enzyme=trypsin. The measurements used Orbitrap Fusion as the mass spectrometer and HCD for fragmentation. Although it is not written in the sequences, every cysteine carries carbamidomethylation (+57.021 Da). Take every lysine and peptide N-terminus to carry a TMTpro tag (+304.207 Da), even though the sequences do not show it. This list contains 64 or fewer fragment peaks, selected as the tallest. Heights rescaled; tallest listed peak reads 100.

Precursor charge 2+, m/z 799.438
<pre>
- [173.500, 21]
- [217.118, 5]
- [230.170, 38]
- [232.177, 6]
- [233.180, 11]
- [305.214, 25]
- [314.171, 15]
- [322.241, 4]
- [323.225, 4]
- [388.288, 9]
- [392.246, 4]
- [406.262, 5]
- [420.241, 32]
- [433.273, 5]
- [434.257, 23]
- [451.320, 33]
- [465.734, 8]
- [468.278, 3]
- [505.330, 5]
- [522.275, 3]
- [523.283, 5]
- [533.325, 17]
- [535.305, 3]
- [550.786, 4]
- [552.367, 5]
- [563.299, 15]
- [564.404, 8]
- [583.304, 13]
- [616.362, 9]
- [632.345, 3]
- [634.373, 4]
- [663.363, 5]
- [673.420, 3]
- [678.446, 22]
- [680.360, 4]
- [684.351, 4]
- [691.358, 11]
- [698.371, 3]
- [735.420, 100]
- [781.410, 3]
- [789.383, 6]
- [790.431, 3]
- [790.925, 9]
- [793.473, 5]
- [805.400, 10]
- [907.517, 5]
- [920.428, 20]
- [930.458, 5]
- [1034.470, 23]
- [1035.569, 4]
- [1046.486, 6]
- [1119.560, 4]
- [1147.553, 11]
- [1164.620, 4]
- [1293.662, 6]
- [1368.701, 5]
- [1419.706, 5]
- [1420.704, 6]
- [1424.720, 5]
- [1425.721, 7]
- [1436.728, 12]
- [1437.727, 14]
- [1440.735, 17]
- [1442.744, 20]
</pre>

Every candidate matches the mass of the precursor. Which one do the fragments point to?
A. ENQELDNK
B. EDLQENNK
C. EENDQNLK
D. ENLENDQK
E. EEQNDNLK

(E)

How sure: 0.99
Interpreted peaks: 305.214 is tag ion, 406.262 is a1, 434.257 is b1, 451.320 is y1, 535.305 is a2, 563.299 is b2, 564.404 is y2, 663.363 is a3, 678.446 is y3, 691.358 is b3, 790.431 is precursor-H2O^2, 790.925 is precursor-NH3^2, 793.473 is y4, 805.400 is b4, 907.517 is y5, 920.428 is b5, 1034.470 is b6, 1035.569 is y6, 1119.560 is a7, 1147.553 is b7, 1164.620 is y7